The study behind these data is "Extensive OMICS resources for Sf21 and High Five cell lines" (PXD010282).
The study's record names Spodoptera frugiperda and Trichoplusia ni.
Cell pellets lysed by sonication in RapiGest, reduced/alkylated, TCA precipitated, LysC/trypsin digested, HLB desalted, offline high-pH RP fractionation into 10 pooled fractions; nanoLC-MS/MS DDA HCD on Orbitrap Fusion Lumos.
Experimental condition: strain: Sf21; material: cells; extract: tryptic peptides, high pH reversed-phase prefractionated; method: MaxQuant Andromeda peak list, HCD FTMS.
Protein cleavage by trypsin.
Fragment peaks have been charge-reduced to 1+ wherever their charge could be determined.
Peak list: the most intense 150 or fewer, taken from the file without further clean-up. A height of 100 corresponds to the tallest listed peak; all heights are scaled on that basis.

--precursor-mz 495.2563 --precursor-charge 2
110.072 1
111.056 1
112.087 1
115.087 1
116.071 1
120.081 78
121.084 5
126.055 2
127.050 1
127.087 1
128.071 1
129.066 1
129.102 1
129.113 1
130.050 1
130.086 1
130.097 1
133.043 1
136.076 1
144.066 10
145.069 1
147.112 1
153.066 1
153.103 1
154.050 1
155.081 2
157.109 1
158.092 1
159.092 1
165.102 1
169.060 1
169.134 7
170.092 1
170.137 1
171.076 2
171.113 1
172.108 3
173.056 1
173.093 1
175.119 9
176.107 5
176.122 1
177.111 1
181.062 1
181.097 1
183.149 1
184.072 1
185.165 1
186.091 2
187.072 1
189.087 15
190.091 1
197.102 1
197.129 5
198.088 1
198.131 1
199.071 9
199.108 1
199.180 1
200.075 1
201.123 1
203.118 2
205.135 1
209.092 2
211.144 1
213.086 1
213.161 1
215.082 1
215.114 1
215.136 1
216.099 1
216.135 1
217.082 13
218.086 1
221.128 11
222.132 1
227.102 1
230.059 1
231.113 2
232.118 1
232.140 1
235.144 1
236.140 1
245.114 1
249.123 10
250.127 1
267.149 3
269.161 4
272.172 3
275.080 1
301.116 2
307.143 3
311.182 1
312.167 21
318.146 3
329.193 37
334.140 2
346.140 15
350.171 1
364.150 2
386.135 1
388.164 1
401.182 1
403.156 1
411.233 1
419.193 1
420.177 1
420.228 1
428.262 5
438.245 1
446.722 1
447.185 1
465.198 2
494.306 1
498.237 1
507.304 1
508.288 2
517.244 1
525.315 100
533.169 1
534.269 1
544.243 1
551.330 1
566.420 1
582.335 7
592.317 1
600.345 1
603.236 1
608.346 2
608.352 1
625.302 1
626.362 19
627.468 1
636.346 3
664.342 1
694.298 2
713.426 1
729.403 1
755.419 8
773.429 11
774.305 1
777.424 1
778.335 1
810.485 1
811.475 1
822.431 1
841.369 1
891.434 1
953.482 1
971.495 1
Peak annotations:
- 175.119: y1 +R
- 232.140: y2 +G
- 329.193: y3 +P
- 428.262: y4 +V
- 525.315: y5 +P
- 626.362: y6 +T
- 773.429: y7 +F
- 217.082: b2 +DT
- 364.150: b3 +F
- 465.198: b4 +T
- 157.109: y1-18
- 158.092: y1-17
- 215.114: y2-17
- 311.182: y3-18
- 312.167: y3-17
- 411.233: y4-17
- 508.288: y5-17
- 608.352: y6-18
- 755.419: y7-18
- 199.071: b2-18
- 346.140: b3-18
- 447.185: b4-18
- 544.243: b5-18
- 189.087: a2
- 127.087: int(PG-28)
- 155.081: int(PG)
- 169.134: int(PV-28)
- 171.113: int(TP-28)
- 181.097: int(TP-18)
- 197.129: int(PV)
- 199.108: int(TP)
- 221.128: int(TF-28)
- 231.113: int(TF-18)
- 249.123: int(TF)
- 350.171: int(TFT)
- 112.087: immonium R-17
- 120.081: immonium F
- 129.113: immonium R
- 121.084: immonium F iso1
- 170.137: int(PV-28) iso1
- 176.122: y1 iso1
- 190.091: a2 iso1
- 198.131: int(PV) iso1
- 200.075: b2-18 iso1
- 218.086: b2 iso1
- 222.132: int(TF-28) iso1
- 232.118: int(TF-18) iso1
- 250.127: int(TF) iso1
Peptide candidates: {"DTFTPVPGR": "high"}
Modifications: none
Theoretical neutral mass: 988.4978 Da
Error: +0.3 ppm
Matched intensity: 81%
Bond coverage: 7 of 8
Observed mass: 988.498 Da
Stretches of unproven order: D1-T2